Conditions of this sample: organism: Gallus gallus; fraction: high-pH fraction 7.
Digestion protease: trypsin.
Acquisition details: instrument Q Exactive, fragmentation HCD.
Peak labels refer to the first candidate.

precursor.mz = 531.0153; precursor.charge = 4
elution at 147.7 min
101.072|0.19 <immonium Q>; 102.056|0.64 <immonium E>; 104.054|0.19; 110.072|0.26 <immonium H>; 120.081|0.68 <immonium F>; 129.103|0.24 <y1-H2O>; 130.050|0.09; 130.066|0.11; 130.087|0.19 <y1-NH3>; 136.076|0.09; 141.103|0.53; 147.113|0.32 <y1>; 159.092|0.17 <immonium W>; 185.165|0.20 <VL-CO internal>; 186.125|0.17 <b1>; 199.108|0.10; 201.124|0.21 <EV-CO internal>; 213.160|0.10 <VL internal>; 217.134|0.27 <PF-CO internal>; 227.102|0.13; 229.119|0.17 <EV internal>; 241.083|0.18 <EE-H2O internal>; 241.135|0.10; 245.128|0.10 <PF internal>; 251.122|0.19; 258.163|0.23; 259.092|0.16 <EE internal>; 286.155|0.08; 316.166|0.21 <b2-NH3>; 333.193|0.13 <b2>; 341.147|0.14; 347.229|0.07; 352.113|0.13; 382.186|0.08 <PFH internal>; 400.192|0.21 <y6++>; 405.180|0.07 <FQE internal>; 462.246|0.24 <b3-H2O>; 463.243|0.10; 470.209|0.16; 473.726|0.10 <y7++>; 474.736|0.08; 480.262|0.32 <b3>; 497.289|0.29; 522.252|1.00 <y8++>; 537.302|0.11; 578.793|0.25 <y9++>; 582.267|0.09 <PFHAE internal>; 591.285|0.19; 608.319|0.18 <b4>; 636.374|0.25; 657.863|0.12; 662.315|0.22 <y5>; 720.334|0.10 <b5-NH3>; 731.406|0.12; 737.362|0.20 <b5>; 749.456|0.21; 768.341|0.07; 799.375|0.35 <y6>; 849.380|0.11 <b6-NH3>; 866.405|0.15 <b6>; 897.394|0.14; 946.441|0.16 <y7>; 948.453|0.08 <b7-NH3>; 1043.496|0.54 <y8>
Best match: (+57.02)-KFFQEEVLPFHAEWEK (prob. 0.55); or K(+57.02)FFQEEVLPFHAEWEK (prob. 0.35)
These differ only in where the modification sits.
Neutral mass: 2120.032 Da